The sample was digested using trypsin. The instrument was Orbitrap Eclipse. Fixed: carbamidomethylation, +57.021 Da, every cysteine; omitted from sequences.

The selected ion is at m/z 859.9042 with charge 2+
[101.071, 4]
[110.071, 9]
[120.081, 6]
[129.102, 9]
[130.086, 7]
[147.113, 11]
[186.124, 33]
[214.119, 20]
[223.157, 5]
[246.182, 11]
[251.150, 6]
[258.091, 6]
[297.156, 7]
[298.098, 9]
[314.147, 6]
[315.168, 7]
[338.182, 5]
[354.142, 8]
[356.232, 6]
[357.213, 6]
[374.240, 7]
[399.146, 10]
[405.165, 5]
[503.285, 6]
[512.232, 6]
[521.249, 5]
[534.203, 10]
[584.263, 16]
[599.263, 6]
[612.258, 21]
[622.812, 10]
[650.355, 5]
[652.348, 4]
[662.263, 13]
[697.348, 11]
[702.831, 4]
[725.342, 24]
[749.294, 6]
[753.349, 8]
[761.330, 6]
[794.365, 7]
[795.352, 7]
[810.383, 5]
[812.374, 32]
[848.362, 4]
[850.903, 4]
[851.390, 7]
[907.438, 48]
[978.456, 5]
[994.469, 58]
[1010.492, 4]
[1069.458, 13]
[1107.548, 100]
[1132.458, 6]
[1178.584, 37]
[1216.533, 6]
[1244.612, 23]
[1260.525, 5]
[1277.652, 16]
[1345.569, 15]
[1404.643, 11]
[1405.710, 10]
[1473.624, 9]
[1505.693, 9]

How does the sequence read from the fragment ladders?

Precursor: m/z 859.9042; charge: 2+; neutral mass: 1717.794 Da.

Reading the y ions from the C-terminus, with water plus a proton (19.018) as the start:
y1 147.113: +128.095 = K
y2 246.182: +99.069 = V
y3 374.240: +128.058 = Q
y4 503.285: +129.045 = E
y5 650.355: +147.070 = F
y6 810.383: +160.028 = C(+57.02)
y7 907.438: +97.055 = P
y8 994.469: +87.031 = S
y9 1107.548: +113.079 = L/I
y10 1244.612: +137.064 = H
y11 1404.643: +160.031 = C(+57.02)
y12 1505.693: +101.050 = T
From the final y ion to the full peptide (MH+): 213.11 = tentatively G + R, or N + V, order unknown

From the N-terminus, the b series, with one proton (1.007) as its origin:
b2 214.119: +213.112 = tentatively G + R, or N + V, order unknown
b3 315.168: +101.049 = T
b5 612.258: +297.090 = tentatively C(+57.02) + H, order unknown
b6 725.342: +113.084 = L/I
b7 812.374: +87.032 = S
b9 1069.458: +257.084 = tentatively C(+57.02) + P, or E + Q, order unknown
b10 1216.533: +147.075 = F
b11 1345.569: +129.036 = E
b12 1473.624: +128.055 = Q
MH+ minus water minus the last b ion: 227.17 = tentatively K + V, order unknown

Putting the steps together: <gap 213.112>TCHLSPCFEQVK. This is not a full sequence. L is written for L/I.

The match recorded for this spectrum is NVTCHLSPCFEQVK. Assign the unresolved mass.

- NV: calculated 213.111, observed 213.112
Whole peptide: calculated 1717.792 Da, measured 1717.794.

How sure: 0.99
Fragment matches: 101.071 immonium Q, 110.071 immonium H, 120.081 immonium F, 129.102 y1-H2O, 130.086 y1-NH3, 147.113 y1, 186.124 a2, 214.119 b2, 223.157 internal-HL-CO, 246.182 y2, 251.150 internal-HL, 258.091 internal-PC, 297.156 b3-H2O, 298.098 internal-CH, 315.168 b3, 338.182 internal-HLS, 356.232 y3-H2O, 357.213 y3-NH3, 374.240 y3, 399.146 internal-TCH, 503.285 y4, 512.232 internal-TCHL, 534.203 internal-PCFE, 584.263 a5, 612.258 b5, 622.812 y10++, 650.355 y5, 662.263 internal-PCFEQ, 697.348 a6, 702.831 y11++, 725.342 b6, 753.349 y12++, 761.330 internal-PCFEQV, 794.365 b7-H2O, 795.352 b7-NH3, 810.383 y6, 812.374 b7, 850.903 precursor-H2O++, 851.390 precursor-NH3++, 907.438 y7, 994.469 y8, 1069.458 b9, 1107.548 y9, 1216.533 b10, 1244.612 y10, 1345.569 b11, 1404.643 y11, 1473.624 b12, 1505.693 y12
Apparently also in the isolation window: GGAQGAVAPGTAEATTGFR/2 at m/z 859.93, with 314.147 b4, 652.348 y6, 1010.492 y10, 1178.584 y12, 1277.652 y13, 1405.710 y15